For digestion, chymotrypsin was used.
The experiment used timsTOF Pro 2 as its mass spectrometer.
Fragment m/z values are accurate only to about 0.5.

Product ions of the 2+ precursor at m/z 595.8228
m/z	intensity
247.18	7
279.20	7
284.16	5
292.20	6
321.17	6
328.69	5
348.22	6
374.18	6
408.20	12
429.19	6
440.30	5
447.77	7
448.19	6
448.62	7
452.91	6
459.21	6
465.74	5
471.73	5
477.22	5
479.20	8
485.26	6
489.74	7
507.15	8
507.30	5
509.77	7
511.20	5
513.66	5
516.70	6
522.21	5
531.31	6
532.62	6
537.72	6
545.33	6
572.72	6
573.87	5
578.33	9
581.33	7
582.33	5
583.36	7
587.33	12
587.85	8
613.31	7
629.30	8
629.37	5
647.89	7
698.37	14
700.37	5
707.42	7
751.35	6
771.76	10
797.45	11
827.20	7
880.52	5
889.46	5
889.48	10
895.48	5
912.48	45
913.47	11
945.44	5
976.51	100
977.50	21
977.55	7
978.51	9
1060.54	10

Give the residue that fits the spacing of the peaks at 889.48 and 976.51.
The peaks are 87.03 apart, matching serine (S) with residue mass 87.03.

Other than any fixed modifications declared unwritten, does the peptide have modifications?
None to report.

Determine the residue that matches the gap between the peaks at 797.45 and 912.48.
The distance between the peaks is 115.03, which fits the residue mass of aspartate (D), 115.03.

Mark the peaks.
279.20  y2 +FL
507.30  y4 +LD
889.48  y7 +ERP
976.51  y8 +S
545.33  y9^2 +L
587.33  b5
797.45  b7 +PL
912.48  b8 +D
284.16  b3-H2O
895.48  b8-NH3
913.47  b8+i
977.50  y8+i

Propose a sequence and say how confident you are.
{"TLSERPLDFL": 0.99}

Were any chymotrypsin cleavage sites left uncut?
Cleavage did not occur after L2, L7 and F9; the total is 3.

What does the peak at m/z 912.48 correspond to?
The ion b8 gives the peak at m/z 912.48; it corresponds to the first 8 residues (TLSERPLD), charge 1+.

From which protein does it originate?
Mitochondrial fission factor (MFF, Q9GZY8), residues 121 to 130.

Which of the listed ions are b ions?
b5, b7 and b8.